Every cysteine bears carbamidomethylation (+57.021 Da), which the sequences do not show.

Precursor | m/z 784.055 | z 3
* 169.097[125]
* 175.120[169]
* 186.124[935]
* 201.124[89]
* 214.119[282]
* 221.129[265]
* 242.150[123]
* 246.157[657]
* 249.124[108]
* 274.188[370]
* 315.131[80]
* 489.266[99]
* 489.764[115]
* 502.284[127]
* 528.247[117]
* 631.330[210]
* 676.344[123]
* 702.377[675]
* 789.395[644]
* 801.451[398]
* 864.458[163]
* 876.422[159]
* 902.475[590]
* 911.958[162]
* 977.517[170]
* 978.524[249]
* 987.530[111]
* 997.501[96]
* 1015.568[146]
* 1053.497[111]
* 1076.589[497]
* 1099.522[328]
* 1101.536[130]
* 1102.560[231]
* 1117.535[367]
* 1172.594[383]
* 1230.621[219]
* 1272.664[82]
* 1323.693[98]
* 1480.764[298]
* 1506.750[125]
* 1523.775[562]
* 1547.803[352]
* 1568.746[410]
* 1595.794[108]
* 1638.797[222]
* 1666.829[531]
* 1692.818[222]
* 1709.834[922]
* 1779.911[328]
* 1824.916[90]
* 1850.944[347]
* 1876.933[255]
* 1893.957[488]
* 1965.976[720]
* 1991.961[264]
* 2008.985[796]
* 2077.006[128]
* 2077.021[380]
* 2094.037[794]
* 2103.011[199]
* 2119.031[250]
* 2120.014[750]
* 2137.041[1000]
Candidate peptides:
  QQRDAEQQAARAALEHAATER - 85%
Mods: none; Formula: C94H156N36O35; Monoisotopic mass: 2349.1534 Da; Backbone bonds with an ion: 5 of 20; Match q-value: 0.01; Observed mass: 2349.143 Da
Peaks accounted for:
* 169.097[125] "?"
* 175.120[169] "y1"
* 186.124[935] "?"
* 201.124[89] "?"
* 214.119[282] "?"
* 221.129[265] "?"
* 242.150[123] "?"
* 246.157[657] "?"
* 249.124[108] "?"
* 274.188[370] "?"
* 315.131[80] "?"
* 489.266[99] "?"
* 489.764[115] "?"
* 502.284[127] "?"
* 528.247[117] "b4"
* 631.330[210] "?"
* 676.344[123] "?"
* 702.377[675] "?"
* 789.395[644] "?"
* 801.451[398] "?"
* 864.458[163] "?"
* 876.422[159] "?"
* 902.475[590] "?"
* 911.958[162] "y17++"
* 977.517[170] "?"
* 978.524[249] "?"
* 987.530[111] "?"
* 997.501[96] "y9"
* 1015.568[146] "?"
* 1053.497[111] "?"
* 1076.589[497] "?"
* 1099.522[328] "?"
* 1101.536[130] "?"
* 1102.560[231] "y20-H2O++"
* 1117.535[367] "?"
* 1172.594[383] "?"
* 1230.621[219] "?"
* 1272.664[82] "?"
* 1323.693[98] "?"
* 1480.764[298] "?"
* 1506.750[125] "?"
* 1523.775[562] "?"
* 1547.803[352] "?"
* 1568.746[410] "?"
* 1595.794[108] "?"
* 1638.797[222] "?"
* 1666.829[531] "b15"
* 1692.818[222] "?"
* 1709.834[922] "?"
* 1779.911[328] "?"
* 1824.916[90] "?"
* 1850.944[347] "?"
* 1876.933[255] "?"
* 1893.957[488] "?"
* 1965.976[720] "?"
* 1991.961[264] "?"
* 2008.985[796] "?"
* 2077.006[128] "?"
* 2077.021[380] "y19-NH3"
* 2094.037[794] "y19"
* 2103.011[199] "?"
* 2119.031[250] "?"
* 2120.014[750] "?"
* 2137.041[1000] "?"

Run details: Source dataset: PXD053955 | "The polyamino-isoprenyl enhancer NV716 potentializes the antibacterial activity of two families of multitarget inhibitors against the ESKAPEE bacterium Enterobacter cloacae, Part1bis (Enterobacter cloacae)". Sample origin: Enterobacter cloacae. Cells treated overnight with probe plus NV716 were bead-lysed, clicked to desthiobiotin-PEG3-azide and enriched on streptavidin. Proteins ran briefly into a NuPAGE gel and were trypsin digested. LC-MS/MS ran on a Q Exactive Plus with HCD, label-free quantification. Sample details: strain: ATCC 23355; material: cell lysate; extract: streptavidin enrichment of click-labelled proteins. Peptides were generated by digestion with trypsin. Note that the instrument was Q Exactive Plus. Fragment peaks have been charge-reduced to 1+ wherever their charge could be determined.